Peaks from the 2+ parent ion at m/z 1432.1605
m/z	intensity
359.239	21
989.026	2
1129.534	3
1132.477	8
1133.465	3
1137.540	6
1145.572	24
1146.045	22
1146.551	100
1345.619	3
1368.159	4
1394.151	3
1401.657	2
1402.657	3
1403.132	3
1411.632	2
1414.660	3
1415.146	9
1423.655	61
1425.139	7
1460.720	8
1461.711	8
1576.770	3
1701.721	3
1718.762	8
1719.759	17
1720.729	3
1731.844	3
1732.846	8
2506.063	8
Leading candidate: EAWADHHLGDRDSLDLMGQQNDLAR (tentative)
Neutral mass: 2862.306 Da
Peak annotations: 1423.655 (parent-NH3 2+) | 1145.572 (y10) | 1146.045 (y20 2+) | 359.239 (y3) | 1461.711 (y13 M+1) | 1718.762 (b15) | 1132.477 (b10) | 1460.720 (y13) | 1137.540 (y20-NH3 2+) | 1731.844 (y15) | 1701.721 (b15-NH3)

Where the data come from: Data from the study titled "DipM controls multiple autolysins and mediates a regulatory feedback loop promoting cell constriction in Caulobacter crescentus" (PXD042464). Species: Caulobacter vibrioides. Sample details: strain: NA1000 derivative; material: cells; extract: anti-FLAG co-immunoprecipitation after formaldehyde crosslinking. Enzymatic digestion was performed using trypsin. Acquisition details: instrument Q Exactive Plus, fragmentation HCD.